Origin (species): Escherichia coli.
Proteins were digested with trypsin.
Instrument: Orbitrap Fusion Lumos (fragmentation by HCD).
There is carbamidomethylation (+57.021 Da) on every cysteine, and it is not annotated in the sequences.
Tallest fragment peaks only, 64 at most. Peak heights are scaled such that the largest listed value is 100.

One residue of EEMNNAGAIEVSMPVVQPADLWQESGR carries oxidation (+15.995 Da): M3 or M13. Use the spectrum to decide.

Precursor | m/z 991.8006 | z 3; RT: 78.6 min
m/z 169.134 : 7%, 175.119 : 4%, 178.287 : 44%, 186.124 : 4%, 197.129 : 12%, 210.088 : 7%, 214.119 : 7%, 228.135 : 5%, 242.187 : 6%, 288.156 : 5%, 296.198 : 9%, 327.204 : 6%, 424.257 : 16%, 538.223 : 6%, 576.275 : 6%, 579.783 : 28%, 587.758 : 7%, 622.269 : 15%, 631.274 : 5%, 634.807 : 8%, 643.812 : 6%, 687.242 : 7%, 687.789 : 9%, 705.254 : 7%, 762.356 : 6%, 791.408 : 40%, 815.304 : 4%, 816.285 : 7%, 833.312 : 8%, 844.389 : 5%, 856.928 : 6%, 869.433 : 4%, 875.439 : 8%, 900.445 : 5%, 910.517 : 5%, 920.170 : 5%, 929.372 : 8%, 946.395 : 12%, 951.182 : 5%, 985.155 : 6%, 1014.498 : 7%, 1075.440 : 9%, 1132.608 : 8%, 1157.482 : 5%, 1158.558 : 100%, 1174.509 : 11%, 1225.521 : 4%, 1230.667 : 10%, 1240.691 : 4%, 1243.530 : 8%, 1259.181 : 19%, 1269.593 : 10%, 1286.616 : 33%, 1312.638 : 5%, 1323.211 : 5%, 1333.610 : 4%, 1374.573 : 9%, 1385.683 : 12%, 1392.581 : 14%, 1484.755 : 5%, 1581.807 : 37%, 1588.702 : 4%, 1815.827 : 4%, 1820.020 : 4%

The modified site is M3, giving EEM(+15.99)NNAGAIEVSMPVVQPADLWQESGR. ion(s): b9 at 946.395, b10 at 1075.440 and b11 at 1174.509 | fits: M3 | does not fit: M13.

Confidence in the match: high, 99%
Fragment ions: 175.119 -> y1 +R, 576.275 -> y5, 762.356 -> y6 +W, 875.439 -> y7 +L, 1158.558 -> y10 +PAD, 579.783 -> y10++, 1286.616 -> y11 +Q, 643.812 -> y11++, 1385.683 -> y12 +V, 1484.755 -> y13 +V, 1581.807 -> y14 +P, 791.408 -> y14++, 856.928 -> y15++ +M, 900.445 -> y16++ +S, 1014.498 -> y18++ +EV, 705.254 -> b6, 833.312 -> b8 +GA, 946.395 -> b9 +I, 1075.440 -> b10 +E, 1174.509 -> b11 +V, 1392.581 -> b13 +SM, 1588.702 -> b15 +PV, 1815.827 -> b17 +VQ, 1269.593 -> y11-NH3, 634.807 -> y11-H2O++, 687.242 -> b6-H2O, 815.304 -> b8-H2O, 816.285 -> b8-NH3, 929.372 -> b9-NH3, 1157.482 -> b11-NH3, 1243.530 -> b12-H2O, 1374.573 -> b13-H2O, 169.134 -> internal PV-CO, 197.129 -> internal PV, 228.135 -> internal VQ, 296.198 -> internal PVV, 327.204 -> internal VVQ, 424.257 -> internal PVVQ